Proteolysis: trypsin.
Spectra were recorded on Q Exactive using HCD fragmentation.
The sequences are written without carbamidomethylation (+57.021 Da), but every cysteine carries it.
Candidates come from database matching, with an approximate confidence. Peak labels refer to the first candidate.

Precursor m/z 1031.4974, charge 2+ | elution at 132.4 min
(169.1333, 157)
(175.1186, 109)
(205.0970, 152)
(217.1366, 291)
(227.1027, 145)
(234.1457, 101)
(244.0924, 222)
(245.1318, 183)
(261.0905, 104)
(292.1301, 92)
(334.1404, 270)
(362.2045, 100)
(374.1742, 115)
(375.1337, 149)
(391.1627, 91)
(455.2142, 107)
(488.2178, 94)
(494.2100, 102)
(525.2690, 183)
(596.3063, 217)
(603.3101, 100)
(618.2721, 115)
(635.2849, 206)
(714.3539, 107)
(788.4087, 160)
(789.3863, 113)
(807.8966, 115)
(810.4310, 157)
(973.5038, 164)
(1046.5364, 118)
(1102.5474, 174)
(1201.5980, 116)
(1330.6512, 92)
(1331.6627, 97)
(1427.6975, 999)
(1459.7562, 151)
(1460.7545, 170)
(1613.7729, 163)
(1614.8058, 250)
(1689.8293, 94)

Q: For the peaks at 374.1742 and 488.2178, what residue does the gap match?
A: Spacing 114.0436 -> asparagine (N), residue mass 114.0429.

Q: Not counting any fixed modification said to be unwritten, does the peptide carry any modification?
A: No modifications to list.

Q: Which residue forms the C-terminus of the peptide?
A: K = lysine.

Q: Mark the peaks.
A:
  234.1457 y2
  362.2045 y3
  525.2690 y4
  596.3063 y5
  810.4310 y7
  973.5038 y8
  1102.5474 y9
  1201.5980 y10
  1330.6512 y11
  1427.6975 y12
  714.3539 y12++
  245.1318 b2
  374.1742 b3
  488.2178 b4
  635.2849 b5
  217.1366 a2
  227.1027 internal PE
  244.0924 internal EN
  261.0905 internal ME
  292.1301 internal YQ
  375.1337 internal MEN
  391.1627 internal ENF
  455.2142 internal PEVE
  1331.6627 y11 M+1

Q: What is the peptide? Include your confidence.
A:
1) IMENFPEVEYTLAYQSK (confidence 99%)

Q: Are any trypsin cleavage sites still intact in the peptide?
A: None present.

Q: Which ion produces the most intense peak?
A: That peak, m/z 1427.6975, is y12: the last 12 residues (PEVEYTLAYQSK), charge 1+.

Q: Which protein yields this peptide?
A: Ferrochelatase (hemH, O67083), residues 209 to 225.